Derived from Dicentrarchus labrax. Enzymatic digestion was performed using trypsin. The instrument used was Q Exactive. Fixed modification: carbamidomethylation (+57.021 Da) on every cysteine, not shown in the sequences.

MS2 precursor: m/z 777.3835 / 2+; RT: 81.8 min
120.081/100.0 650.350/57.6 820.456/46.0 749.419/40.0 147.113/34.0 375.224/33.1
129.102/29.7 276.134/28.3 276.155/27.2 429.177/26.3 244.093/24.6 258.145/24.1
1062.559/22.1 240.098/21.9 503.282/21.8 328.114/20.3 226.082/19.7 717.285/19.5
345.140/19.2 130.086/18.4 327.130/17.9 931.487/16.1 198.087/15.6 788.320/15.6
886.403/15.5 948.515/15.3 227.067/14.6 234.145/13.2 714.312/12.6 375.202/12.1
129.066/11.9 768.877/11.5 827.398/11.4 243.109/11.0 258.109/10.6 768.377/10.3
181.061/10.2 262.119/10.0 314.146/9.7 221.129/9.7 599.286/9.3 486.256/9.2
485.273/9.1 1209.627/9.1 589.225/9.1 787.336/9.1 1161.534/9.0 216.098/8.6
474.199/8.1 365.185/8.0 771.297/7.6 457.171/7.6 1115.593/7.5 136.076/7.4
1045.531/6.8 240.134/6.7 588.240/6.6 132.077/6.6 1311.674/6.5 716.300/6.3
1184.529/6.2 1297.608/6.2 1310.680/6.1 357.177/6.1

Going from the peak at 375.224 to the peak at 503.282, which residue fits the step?
The residue matching the gap of 128.058 is glutamine (Q), residue mass 128.059.

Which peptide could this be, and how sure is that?
QDTFNQAVFQVEK, probability 0.99

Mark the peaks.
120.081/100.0[immonium F] 650.350/57.6[y5] 820.456/46.0[y7] 749.419/40.0[y6] 147.113/34.0[y1] 375.224/33.1[y3]
129.102/29.7[y1-H2O] 276.134/28.3[internal-FQ] 276.155/27.2[y2] 429.177/26.3[unknown] 244.093/24.6[b2] 258.145/24.1[y2-H2O]
1062.559/22.1[y9] 240.098/21.9[unknown] 503.282/21.8[y4] 328.114/20.3[b3-NH3] 226.082/19.7[b2-H2O] 717.285/19.5[b6-NH3]
345.140/19.2[b3] 130.086/18.4[y1-NH3] 327.130/17.9[b3-H2O] 931.487/16.1[y8-NH3] 198.087/15.6[unknown] 788.320/15.6[b7-NH3]
886.403/15.5[b8-H2O] 948.515/15.3[y8] 227.067/14.6[b2-NH3] 234.145/13.2[unknown] 714.312/12.6[unknown] 375.202/12.1[internal-VFQ]
129.066/11.9[unknown] 768.877/11.5[p-NH3++] 827.398/11.4[unknown] 243.109/11.0[internal-NQ] 258.109/10.6[unknown] 768.377/10.3[p-H2O++]
181.061/10.2[unknown] 262.119/10.0[internal-FN] 314.146/9.7[internal-NQA] 221.129/9.7[unknown] 599.286/9.3[unknown] 486.256/9.2[y4-NH3]
485.273/9.1[y4-H2O] 1209.627/9.1[y10] 589.225/9.1[b5-NH3] 787.336/9.1[b7-H2O] 1161.534/9.0[b10-H2O] 216.098/8.6[a2]
474.199/8.1[b4-H2O] 365.185/8.0[unknown] 771.297/7.6[unknown] 457.171/7.6[unknown] 1115.593/7.5[unknown] 136.076/7.4[unknown]
1045.531/6.8[y9-NH3] 240.134/6.7[unknown] 588.240/6.6[b5-H2O] 132.077/6.6[unknown] 1311.674/6.5[y11 iso1] 716.300/6.3[b6-H2O]
1184.529/6.2[unknown] 1297.608/6.2[unknown] 1310.680/6.1[y11] 357.177/6.1[internal-QVE]
Likely interfering peptide: EQLDNQLDAYMSK/2 at m/z 777.86, with 234.145: y2, 258.109: b2, 365.185: y3, 599.286: y5, 714.312: y6, 827.398: y7, 1184.529: y10, 1297.608: y11